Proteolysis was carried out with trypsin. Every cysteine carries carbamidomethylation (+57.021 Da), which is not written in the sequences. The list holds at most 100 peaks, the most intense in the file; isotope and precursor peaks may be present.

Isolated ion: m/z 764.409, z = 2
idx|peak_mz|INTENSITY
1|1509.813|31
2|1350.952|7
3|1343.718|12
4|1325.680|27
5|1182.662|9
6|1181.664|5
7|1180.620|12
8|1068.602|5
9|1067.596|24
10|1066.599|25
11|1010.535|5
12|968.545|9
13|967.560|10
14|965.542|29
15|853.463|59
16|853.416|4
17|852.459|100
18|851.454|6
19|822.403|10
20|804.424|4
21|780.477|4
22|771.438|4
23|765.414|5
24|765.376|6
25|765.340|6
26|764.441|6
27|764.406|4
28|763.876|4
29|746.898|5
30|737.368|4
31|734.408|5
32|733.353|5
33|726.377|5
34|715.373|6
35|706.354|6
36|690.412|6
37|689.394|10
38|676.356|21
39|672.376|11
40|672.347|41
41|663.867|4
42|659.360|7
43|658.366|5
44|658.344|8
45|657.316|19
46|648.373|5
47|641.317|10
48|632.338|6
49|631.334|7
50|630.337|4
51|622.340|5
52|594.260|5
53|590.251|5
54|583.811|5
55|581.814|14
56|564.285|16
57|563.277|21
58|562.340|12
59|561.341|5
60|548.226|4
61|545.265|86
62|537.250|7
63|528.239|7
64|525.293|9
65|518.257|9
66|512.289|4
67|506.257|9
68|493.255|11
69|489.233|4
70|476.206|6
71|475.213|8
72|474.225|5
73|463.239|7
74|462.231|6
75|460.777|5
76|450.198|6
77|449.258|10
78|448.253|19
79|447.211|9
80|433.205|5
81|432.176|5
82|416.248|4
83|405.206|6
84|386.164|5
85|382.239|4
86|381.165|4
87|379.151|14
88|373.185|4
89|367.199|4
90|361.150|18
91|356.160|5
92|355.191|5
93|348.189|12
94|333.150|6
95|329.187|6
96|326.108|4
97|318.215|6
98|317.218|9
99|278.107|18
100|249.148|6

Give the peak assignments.
317.218 y_3 +AVK | 448.253 y_4 +M | 561.341 y_5 +L | 689.394 y_6 +Q | 852.459 y_7 +Y | 965.542 y_8 +I | 1066.599 y_9 +T | 1180.620 y_10 +N | 1343.718 y_11 +Y | 672.347 y_11++ | 348.189 b_3 +AIY | 462.231 b_4 +N | 563.277 b_5 +T | 676.356 b_6 +I | 672.376 y_6-NH3 | 525.293 y_9-NH3++ | 581.814 y_10-H2O++ | 1325.680 y_11-H2O | 545.265 b_5-H2O | 658.344 b_6-H2O | 822.403 b_7-NH3 | 764.406 p++ | 373.185 internal QLM | 506.257 internal TIYQ | 449.258 y_4 iso1 | 564.285 b_5 iso1 | 853.463 y_7 iso1 | 1067.596 y_9 iso1 | 1068.602 y_9 iso2

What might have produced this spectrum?
  AIYNTIYQLMAVK | firm

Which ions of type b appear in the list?
b3, b4, b5 and b6.